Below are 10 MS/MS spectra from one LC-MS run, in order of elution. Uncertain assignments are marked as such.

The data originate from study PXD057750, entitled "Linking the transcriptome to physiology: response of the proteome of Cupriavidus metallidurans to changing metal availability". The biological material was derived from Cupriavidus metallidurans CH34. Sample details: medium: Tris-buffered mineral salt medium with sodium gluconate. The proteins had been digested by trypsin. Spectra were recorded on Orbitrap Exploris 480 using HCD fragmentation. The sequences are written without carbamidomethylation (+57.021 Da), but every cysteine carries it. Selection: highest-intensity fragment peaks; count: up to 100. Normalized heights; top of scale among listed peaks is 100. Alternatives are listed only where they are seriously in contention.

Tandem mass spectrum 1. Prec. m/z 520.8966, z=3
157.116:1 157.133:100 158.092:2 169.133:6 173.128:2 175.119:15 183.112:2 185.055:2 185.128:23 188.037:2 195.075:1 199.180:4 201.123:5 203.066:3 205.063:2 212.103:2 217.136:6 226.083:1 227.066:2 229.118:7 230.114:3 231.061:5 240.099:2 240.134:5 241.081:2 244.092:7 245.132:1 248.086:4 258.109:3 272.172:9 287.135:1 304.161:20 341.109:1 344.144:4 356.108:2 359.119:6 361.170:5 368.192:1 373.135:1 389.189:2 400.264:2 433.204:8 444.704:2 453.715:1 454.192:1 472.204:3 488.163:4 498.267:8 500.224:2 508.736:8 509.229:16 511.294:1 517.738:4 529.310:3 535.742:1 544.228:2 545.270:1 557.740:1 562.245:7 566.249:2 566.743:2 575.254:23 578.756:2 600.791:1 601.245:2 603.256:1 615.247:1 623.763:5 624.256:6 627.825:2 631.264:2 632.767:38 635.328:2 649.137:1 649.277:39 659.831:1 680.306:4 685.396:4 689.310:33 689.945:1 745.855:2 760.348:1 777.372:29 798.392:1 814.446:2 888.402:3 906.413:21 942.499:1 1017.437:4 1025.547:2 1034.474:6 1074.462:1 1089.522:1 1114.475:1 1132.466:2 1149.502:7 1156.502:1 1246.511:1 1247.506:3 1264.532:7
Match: GM[Oxidation]TVDNEYHPEPR (confidence 90%)
Fragment assignments: 175.119: y1, 272.172: y2, 498.267: y4, 635.328: y5, 205.063: b2, 158.092: y1-NH3, 578.756: y9(2+), 798.392: y6, 1156.502: y9
Likely interfering peptide: AIIDDQEKSEEER (3+), giving 185.128: b2, 304.161: y2, 433.204: y3, 562.245: y4, 649.277: y5, 777.372: y6, 906.413: y7, 1034.474: y8, 1149.502: y9, 1264.532: y10

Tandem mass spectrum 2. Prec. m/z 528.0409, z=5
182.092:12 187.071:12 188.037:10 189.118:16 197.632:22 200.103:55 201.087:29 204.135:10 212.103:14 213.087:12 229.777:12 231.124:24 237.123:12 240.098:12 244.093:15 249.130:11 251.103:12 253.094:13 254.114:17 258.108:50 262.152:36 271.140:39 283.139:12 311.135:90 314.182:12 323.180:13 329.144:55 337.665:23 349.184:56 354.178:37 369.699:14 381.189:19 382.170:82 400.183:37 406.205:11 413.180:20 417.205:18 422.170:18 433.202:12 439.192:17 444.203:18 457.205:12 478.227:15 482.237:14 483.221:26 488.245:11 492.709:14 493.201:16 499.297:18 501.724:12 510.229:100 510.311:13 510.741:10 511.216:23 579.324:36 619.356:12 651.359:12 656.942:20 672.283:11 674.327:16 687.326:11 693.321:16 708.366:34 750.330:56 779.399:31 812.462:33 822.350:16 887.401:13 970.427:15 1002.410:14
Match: KHGVTFGEHTYDYVDHGGTGESSR (confidence 90%)
Fragment assignments: 349.184: y3, 750.330: y8, 262.152: y2, 444.203: y9(2+), 822.350: y15(2+), 493.201: y10-NH3(2+), 693.321: y7, 478.227: y4, 1002.410: y10, 492.709: y10-H2O(2+), 323.180: b3, 887.401: y9, 501.724: y10(2+), 488.245: b9-H2O(2+)

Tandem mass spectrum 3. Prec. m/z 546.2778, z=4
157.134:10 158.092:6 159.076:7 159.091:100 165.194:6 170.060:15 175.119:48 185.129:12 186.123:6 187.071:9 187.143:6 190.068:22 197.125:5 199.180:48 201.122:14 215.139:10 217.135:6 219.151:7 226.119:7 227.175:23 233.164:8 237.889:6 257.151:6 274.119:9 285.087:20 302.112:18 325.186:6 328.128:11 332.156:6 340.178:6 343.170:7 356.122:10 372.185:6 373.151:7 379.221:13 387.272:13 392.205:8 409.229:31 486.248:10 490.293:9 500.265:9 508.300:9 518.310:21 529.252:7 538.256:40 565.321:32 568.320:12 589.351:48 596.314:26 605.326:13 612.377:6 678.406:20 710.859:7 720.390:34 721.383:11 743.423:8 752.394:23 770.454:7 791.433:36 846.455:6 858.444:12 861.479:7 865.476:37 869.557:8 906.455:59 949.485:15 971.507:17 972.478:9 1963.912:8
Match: GERPGVM[Oxidation]FADWELIGVPHR (confidence 99%)
Fragment assignments: 159.091: W immonium, 175.119: y1, 565.321: y5, 409.229: y3, 596.314: b6, 678.406: y6, 568.320: a6, 508.300: y4, 187.071: b2, 392.205: y3-NH3, 159.076: a2, 343.170: b3, 373.151: int(ADW), 158.092: y1-NH3

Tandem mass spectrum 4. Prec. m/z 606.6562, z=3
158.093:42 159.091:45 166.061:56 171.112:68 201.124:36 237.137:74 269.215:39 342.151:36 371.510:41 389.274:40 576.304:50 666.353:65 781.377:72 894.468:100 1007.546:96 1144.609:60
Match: VADALGFHLLDSGALYR (confidence 90%)
Fragment assignments: 894.468: y8, 1007.546: y9, 781.377: y7, 171.112: b2, 666.353: y6, 1144.609: y10, 158.093: y1-NH3

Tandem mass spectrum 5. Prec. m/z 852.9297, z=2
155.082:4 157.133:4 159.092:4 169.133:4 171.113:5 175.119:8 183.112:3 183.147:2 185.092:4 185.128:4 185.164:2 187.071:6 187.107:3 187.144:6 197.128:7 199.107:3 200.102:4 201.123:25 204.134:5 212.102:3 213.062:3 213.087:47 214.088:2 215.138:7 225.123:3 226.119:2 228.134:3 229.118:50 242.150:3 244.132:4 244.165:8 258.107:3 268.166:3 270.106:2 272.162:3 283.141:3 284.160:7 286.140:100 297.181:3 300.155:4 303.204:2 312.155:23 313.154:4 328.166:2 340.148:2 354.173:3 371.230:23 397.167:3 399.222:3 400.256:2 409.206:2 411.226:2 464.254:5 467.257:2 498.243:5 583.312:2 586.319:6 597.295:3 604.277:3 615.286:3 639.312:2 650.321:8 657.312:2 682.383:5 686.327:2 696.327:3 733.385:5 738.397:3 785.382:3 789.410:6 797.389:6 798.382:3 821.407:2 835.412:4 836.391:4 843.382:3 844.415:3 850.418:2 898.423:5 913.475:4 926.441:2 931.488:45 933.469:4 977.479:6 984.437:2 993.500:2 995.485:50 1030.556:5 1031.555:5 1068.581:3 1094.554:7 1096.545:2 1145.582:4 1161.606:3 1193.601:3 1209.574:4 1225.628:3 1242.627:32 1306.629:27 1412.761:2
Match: VEGLPDVPTFGEM[Oxidation]GLK (confidence 98%)
Fragment assignments: 286.140: b3, 229.118: b2, 995.485: y9, 213.087: int(PD), 931.488: y9-CH4SO, 1242.627: y12-CH4SO, 1306.629: y12, 201.123: a2, 312.155: int(PDV), 371.230: a4, 650.321: y6, 197.128: int(VP), 1094.554: y10, 797.389: y7, 187.071: int(EG), 586.319: y6-CH4SO, 789.410: b8-H2O, 977.479: y9-H2O, 464.254: y4, 498.243: y9(2+), 1031.555: y10-CH4SO 13C, 171.113: int(GL), 733.385: y7-CH4SO, 898.423: y8, 1030.556: y10-CH4SO, 1209.574: y11, 185.092: int(PD-CO), 300.155: int(EGL), 169.133: int(VP-CO), 1145.582: y11-CH4SO, 399.222: b4, 844.415: p-NH3(2+), 268.166: int(GLP), 199.107: int(PT), 214.088: int(PD) 13C, 409.206: int(PDVP), 400.256: y4-CH4SO

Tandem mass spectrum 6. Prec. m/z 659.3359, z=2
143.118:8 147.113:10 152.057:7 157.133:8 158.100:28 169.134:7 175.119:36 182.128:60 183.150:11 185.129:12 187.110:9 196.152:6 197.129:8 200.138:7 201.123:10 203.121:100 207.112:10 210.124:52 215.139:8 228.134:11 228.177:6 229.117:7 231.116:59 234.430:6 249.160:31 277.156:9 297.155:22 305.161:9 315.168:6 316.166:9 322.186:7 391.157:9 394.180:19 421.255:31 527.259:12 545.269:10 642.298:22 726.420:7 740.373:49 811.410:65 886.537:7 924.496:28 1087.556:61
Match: MVYLAGFDVFR (confidence 99%)
Fragment assignments: 203.121: a2, 811.410: y7, 1087.556: y9, 231.116: b2, 740.373: y6, 175.119: y1, 249.160: int(YL-CO), 421.255: y3, 924.496: y8, 394.180: b3, 185.129: int(LA), 277.156: int(YL), 305.161: y2-NH3, 157.133: int(LA-CO), 322.186: y2

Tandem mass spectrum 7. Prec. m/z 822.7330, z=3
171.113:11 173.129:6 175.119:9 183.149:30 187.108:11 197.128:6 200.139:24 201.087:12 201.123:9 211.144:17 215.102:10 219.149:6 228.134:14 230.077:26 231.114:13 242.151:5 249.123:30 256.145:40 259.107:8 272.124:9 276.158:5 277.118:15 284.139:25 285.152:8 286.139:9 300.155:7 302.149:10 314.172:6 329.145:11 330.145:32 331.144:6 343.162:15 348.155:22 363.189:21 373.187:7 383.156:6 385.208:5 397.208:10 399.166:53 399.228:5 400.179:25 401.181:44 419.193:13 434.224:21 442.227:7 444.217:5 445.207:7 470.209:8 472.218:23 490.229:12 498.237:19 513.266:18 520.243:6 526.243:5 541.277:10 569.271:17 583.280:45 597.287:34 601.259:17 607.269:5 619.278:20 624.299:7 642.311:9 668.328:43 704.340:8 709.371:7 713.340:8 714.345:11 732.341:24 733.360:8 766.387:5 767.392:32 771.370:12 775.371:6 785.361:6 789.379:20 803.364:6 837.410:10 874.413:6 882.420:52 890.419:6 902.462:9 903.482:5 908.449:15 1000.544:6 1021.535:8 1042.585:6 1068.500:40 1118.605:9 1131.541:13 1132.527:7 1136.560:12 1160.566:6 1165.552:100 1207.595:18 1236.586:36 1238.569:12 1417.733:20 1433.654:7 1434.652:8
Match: EFAAAELGLNDVAPWDVAYASEK (confidence 99%)
Fragment assignments: 1165.552: y10, 399.166: int(PWD), 882.420: y8, 583.280: y10(2+), 401.181: b4-H2O, 668.328: y6, 1068.500: y9, 256.145: int(PW-CO), 1236.586: y11, 597.287: y5, 767.392: y7, 330.145: b3-H2O, 249.123: a2, 230.077: int(ND), 284.139: int(PW), 200.139: int(LN-CO), 472.218: b5-H2O, 348.155: b3, 434.224: y4, 363.189: y3, 789.379: b8, 619.278: b6, 498.237: int(PWDV), 601.259: b6-H2O, 569.271: int(PWDVA), 277.118: b2, 343.162: int(LND), 228.134: int(LN), 419.193: b4, 1131.541: b11, 201.087: int(AE), 490.229: b5, 771.370: b8-H2O, 187.108: int(DV-CO), 714.345: b7-H2O, 171.113: int(LG), 329.145: int(NDV), 215.102: int(DV), 272.124: int(AAE), 902.462: b9, 286.139: int(DVA), 1434.652: y13-NH3 13C, 259.107: b2-H2O, 1433.654: y13-NH3, 442.227: int(LNDV), 300.155: int(ELG), 314.172: int(AEL), 1160.566: y22-NH3(2+), 526.243: y9-NH3(2+), 385.208: int(AAEL), 276.158: y2

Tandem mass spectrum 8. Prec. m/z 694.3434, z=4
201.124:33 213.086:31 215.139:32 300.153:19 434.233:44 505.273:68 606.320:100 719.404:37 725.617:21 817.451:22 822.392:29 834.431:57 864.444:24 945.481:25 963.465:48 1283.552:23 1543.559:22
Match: VAGDDAATFLHSQLTNAVEDLTASTAR (confidence 60%)
Fragment assignments: 606.320: y6, 505.273: y5, 834.431: y8, 963.465: y9, 434.233: y4, 719.404: y7, 215.139: int(LT), 300.153: int(AVE)

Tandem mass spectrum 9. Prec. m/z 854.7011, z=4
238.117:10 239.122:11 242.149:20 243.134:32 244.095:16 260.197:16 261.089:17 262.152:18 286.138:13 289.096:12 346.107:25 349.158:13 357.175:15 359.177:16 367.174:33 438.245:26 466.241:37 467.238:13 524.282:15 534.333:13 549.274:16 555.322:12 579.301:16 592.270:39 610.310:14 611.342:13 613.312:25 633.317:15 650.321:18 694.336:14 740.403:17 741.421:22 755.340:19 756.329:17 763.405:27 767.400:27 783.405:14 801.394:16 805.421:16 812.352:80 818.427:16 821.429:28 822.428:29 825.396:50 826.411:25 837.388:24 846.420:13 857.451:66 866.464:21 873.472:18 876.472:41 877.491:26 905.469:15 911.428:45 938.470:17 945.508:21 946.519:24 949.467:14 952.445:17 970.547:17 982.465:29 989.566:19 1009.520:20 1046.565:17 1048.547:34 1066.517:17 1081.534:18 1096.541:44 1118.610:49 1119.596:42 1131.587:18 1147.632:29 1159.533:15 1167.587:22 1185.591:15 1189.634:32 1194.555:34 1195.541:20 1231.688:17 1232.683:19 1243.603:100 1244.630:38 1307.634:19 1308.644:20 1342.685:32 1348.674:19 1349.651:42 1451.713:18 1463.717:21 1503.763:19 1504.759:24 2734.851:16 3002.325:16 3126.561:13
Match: NVHLSGGVGIGGVLEPLQANPVIIEDNCFIGAR (confidence 90%)
Fragment assignments: 1194.555: y10, 1048.547: b12, 1147.632: b13, 822.428: b9 13C, 821.429: b9, 1504.759: y13 13C, 837.388: y7, 1308.644: y11 13C, 1232.683: b25(2+), 1307.634: y11, 1503.763: y13, 1046.565: b22-NH3(2+), 952.445: y8

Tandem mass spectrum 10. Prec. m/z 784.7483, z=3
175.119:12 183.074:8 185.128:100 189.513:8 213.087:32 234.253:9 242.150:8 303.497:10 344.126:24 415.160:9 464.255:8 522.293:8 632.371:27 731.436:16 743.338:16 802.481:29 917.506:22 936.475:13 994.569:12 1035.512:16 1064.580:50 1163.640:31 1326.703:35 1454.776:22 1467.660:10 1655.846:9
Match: LAVPDMASLQYVFDAVSEIRK (confidence 90%)
Fragment assignments: 185.128: b2, 1064.580: y9, 1326.703: y11, 213.087: int(PD), 1163.640: y10, 802.481: y7, 632.371: y5, 344.126: int(PDM), 1454.776: y12, 917.506: y8, 731.436: y6, 242.150: int(LQ)